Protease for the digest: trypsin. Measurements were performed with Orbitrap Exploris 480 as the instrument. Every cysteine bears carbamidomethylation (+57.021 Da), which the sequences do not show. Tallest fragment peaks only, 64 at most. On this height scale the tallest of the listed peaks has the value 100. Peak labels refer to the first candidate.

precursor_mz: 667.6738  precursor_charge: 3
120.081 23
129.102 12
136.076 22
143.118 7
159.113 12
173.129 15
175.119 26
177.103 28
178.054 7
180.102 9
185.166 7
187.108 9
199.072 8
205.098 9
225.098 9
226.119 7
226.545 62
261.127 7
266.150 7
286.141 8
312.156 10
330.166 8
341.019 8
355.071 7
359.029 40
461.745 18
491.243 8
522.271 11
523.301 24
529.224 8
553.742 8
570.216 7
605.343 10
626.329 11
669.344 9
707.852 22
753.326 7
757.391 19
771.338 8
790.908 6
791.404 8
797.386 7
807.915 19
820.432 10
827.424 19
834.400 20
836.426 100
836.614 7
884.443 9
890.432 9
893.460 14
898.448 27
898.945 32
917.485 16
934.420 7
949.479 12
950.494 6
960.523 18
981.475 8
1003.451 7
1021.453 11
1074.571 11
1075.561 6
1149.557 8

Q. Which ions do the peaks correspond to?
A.
mz,ion
175.119,y1 +R
523.301,y4 +YGK
461.745,y7^2+ +RQD
626.329,y10^2+ +TID
707.852,y11^2+ +Y
757.391,y12^2+ +V
807.915,y13^2+ +T
836.426,y14^2+ +G
330.166,b3 +(+42.01)-SSI
827.424,y14-H2O^2+
199.072,b2-H2O
312.156,b3-H2O
136.076,Imm-Y

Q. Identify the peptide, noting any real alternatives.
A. (+42.01)-SSIGTVYTIDRQDYGKR (almost certain, 99%)

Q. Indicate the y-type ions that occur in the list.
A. y1, y4, y7, y10, y11, y12, y13 and y14.